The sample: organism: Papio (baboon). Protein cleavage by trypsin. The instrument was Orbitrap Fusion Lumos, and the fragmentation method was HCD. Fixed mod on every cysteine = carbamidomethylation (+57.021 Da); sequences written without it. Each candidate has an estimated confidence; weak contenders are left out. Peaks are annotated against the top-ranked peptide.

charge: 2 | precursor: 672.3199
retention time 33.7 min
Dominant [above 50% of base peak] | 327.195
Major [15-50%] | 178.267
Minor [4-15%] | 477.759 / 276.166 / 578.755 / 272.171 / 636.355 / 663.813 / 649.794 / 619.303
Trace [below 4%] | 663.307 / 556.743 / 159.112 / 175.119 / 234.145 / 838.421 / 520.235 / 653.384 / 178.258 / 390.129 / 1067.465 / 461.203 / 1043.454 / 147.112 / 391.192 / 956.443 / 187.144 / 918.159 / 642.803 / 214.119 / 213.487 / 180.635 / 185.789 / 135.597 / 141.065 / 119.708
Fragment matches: 175.119 y1 | 272.171 y2 | 327.195 y5++ | 390.129 b3 | 477.759 y8++ | 636.355 y5-NH3 | 653.384 y5 | 663.813 prec-NH3++ | 838.421 y7-NH3
Peptide: [Gln->pyro-Glu]-QYDVSDPQRPR
Probability correct: 0.90
Could also be: nothing close
Mods: cyclisation to pyroglutamate on the N-terminus
Molecular formula: C57H86N18O20
Calculated mass: 1342.6266 Da
Bonds covered: 4 of 10
Source protein: Methanethiol oxidase (SELENBP1, A0A096MWP7)
Observed mass: 1342.625 Da
Order not shown by the fragments: Q1-D3, V4-D6, P7-R9